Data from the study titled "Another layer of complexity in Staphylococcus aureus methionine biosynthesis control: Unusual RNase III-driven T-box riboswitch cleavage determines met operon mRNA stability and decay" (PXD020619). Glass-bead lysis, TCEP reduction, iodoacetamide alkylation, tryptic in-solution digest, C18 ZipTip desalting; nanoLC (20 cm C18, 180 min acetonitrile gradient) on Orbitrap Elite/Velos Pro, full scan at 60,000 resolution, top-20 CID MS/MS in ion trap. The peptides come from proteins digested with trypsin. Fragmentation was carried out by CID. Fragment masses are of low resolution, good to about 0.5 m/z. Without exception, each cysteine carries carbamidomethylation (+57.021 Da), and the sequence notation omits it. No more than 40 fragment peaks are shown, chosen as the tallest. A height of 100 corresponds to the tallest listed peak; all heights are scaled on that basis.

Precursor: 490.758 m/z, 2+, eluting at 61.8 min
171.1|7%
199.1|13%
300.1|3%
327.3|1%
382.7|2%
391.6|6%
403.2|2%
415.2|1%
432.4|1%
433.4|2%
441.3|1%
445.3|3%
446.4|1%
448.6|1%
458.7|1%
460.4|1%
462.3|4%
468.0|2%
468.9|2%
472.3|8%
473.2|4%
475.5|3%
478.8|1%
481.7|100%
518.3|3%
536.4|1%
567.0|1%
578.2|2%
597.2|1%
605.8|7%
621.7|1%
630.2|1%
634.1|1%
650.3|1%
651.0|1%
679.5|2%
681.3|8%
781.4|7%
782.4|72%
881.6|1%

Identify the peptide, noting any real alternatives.
VVTYDFAR[Label:13C(6)15N(4)], 0.99

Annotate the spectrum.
[(171.1, "a2+"), (199.1, "b2+"), (300.1, "b3+"), (391.6, "y6++"), (445.3, "b4-H2O+"), (481.7, "precursor-H2O++"), (518.3, "y4+"), (681.3, "y5+"), (782.4, "y6+")]

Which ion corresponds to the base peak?
Peak at m/z 481.7, assigned precursor-H2O++: the whole peptide after loss of water.

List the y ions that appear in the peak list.
y4, y5 and y6.